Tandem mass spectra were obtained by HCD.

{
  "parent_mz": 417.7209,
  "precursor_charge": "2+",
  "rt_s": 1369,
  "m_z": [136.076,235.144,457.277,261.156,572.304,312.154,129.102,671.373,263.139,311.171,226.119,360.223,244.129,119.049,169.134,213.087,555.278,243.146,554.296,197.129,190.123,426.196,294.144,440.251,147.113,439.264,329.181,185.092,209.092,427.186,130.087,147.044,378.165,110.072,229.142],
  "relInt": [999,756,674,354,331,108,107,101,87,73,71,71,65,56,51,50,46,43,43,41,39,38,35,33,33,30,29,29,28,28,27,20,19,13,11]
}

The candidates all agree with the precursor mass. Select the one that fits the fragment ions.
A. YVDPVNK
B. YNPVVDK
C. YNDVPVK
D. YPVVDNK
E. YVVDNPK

Answer: A
How many b and y ions does each candidate match? 9 for A, 2 for B, 2 for C, 3 for D and 4 for E.

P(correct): 99%
Peak labels:
  129.102 y1-H2O
  130.087 y1-NH3
  136.076 imm(Y)
  147.113 y1
  169.134 internal PV-CO
  185.092 internal DP-CO
  197.129 internal PV
  213.087 internal DP
  229.142 y4++
  235.144 a2
  243.146 y2-H2O
  244.129 y2-NH3
  261.156 y2
  263.139 b2
  311.171 internal PVN
  312.154 internal VDP
  360.223 y3
  378.165 b3
  426.196 internal DPVN
  439.264 y4-H2O
  440.251 y4-NH3
  457.277 y4
  554.296 y5-H2O
  555.278 y5-NH3
  572.304 y5
  671.373 y6